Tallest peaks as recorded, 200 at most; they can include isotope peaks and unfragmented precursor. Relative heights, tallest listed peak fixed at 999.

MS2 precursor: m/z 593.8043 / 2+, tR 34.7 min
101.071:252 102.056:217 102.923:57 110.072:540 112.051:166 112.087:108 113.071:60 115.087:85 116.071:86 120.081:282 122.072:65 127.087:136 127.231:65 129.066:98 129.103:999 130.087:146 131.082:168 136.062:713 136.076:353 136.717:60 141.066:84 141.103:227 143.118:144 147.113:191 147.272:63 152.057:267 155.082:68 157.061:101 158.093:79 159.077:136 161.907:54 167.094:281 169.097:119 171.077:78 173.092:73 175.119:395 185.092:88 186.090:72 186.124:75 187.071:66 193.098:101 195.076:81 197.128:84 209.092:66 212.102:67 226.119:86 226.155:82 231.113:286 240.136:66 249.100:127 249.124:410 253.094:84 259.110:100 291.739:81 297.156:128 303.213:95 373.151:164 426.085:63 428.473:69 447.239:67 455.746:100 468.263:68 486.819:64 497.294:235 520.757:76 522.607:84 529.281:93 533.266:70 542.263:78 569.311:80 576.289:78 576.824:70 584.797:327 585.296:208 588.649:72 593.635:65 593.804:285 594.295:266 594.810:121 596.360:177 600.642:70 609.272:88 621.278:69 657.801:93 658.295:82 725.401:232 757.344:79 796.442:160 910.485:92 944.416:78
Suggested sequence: EFNAEVH[Carbamidomethyl]RK
Probability: 90%
Modified residues: carbamidomethylation on H7 | Chemical formula: C51H79N17O16 | Calculated mass: 1185.5891 Da | Precursor mass error: +4.2 ppm | Share of listed intensity explained: 39% | Bonds covered: 8 of 8 | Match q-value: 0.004
Fragment ions: a1 102.06 | imm. H 110.07 | imm. R-NH3 112.09 | imm. F 120.08 | y1-H2O 129.10 | y1-NH3 130.09 | y1 147.11 | a2 249.12 | b2-H2O 259.11 | y2 303.21 | b3-H2O 373.15 | y7++ 455.75 | y3 497.29 | y8++ 529.28 | p-H2O++ 584.80 | p-H2O++ isotope 585.30 | p++ 593.80 | y4 596.36 | y5 725.40 | y6 796.44 | y7 910.49

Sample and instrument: Organisms in this study: Escherichia coli and Homo sapiens. The study presents Orthogonal Organic Phase Separation (OOPS), a method that enriches RNA-binding proteins from the interface of an acid guanidinium-phenol-chloroform extraction, for proteomics. It is applied to human cell lines and E. coli, including UV-crosslinked versus non-crosslinked samples and a cell-cycle arrest model. Recorded for this sample: strain: HEK-293; material: cells; method: Q Exactive, data-dependent HCD, unlabeled. Cleavage enzyme: trypsin. Note that fragmentation was by HCD.